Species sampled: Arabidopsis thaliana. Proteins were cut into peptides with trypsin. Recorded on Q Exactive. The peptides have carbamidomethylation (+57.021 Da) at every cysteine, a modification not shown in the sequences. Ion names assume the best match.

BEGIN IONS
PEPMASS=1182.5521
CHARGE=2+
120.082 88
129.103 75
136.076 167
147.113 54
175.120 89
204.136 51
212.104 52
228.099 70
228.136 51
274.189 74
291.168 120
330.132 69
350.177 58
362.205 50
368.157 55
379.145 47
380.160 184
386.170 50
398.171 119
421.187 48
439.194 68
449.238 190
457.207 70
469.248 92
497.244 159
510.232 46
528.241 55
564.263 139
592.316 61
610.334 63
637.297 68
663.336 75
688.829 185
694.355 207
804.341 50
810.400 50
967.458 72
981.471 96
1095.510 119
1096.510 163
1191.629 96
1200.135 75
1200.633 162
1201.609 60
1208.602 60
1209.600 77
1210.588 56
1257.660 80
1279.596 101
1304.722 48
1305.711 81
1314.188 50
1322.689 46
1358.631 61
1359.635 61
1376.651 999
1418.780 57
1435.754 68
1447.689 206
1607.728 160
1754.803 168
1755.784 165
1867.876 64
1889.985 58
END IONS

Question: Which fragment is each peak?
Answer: 175.120 y1 +R; 274.189 y2 +V; 694.355 y6; 967.458 y9 +SAD; 1095.510 y10 +Q; 1279.596 y12 +PS; 1376.651 y13 +P; 688.829 y13++; 1447.689 y14 +A; 1607.728 y15 +C; 1754.803 y16 +F; 1867.876 y17 +I; 398.171 b3 +FSY; 497.244 b4 +V; 610.334 b5 +I; 1358.631 y13-H2O; 1359.635 y13-NH3; 380.160 b3-H2O; 592.316 b5-H2O; 469.248 a4; 379.145 int(FCA); 120.082 Imm-F; 136.076 Imm-Y

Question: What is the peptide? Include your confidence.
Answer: FSYVIFCAPPSQSADYAGEVR
Probability: 0.99

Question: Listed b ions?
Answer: b3, b4 and b5.

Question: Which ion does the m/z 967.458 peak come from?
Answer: Assignment for m/z 967.458: y9, i.e. the last 9 residues (SADYAGEVR), charge 1+.

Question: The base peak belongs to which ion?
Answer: The m/z 1376.651 peak is y13, meaning the last 13 residues (PPSQSADYAGEVR), charge 1+.

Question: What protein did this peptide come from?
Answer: (thale cress) hypothetical protein (AT9943_LOCUS8909, A0A7G2EFF7), residues 147 to 167 (other genes whose proteins hold it: 7).